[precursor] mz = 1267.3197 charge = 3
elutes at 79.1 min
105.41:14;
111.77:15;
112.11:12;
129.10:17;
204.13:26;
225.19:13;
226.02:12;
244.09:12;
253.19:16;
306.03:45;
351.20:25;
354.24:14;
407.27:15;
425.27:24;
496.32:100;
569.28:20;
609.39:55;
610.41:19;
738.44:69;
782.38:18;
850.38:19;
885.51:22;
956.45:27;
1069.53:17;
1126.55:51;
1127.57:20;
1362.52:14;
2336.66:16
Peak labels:
  204.13 y2
  351.20 y3
  569.28 y5
  782.38 y8
  956.45 y10
  1069.53 y11
  1126.55 y12
  253.19 b2
  354.24 b3
  425.27 b4
  496.32 b5
  609.39 b6
  738.44 b7
  885.51 b8
  129.10 y1-18
  407.27 b4-18
  112.11 a1
  225.19 a2
Best match: [+26.0157]-ILTAALEFVPAHGWTAEAIAEGAQSLGLSSAAASMFGK
Match probability: 40%
Close rivals: none of these 60%

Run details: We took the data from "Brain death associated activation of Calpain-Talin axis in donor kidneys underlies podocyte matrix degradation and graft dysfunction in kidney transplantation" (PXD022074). In terms of species, the sample is from Homo sapiens. Sample details: run type: fraction series; material: kidney cortex biopsy, pooled; fraction: gel slice 17. Digestion was done with trypsin. The instrument was Q Exactive HF.